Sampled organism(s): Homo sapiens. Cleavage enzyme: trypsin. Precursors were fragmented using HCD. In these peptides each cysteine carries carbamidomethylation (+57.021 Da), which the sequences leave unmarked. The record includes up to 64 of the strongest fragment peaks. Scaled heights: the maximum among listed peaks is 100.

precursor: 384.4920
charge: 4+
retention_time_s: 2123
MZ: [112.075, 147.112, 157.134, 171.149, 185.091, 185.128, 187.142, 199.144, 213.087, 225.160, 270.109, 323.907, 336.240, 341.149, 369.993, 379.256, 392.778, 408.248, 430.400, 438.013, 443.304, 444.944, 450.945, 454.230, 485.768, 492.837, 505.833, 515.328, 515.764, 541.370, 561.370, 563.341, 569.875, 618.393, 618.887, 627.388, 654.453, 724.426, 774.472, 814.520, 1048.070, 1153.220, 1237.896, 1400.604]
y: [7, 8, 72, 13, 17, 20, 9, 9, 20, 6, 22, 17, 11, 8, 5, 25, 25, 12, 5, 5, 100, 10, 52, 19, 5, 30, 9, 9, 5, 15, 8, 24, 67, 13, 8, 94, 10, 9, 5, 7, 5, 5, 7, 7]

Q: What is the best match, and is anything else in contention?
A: ALPDGPVTIVIRRK
Assignment confidence: confident
Alternatives: none

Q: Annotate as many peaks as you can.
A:
  147.112 y(1)
  157.134 a(2)
  185.091 internal PD-CO
  185.128 b(2)
  213.087 internal PD
  270.109 internal PDG
  336.240 y(5)²⁺
  392.778 y(6)²⁺
  443.304 y(7)²⁺
  450.945 y(12)³⁺
  454.230 b(5)
  492.837 y(8)²⁺
  541.370 y(9)²⁺
  569.875 y(10)²⁺
  627.388 y(11)²⁺

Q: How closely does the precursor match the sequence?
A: The calculated m/z comes out at 384.4912, for an error of +2.2 ppm.

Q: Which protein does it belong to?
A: Pro-interleukin-16 (IL16, Q14005), residues 1306 to 1319.

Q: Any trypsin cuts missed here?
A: 2 missed: after R12 and R13.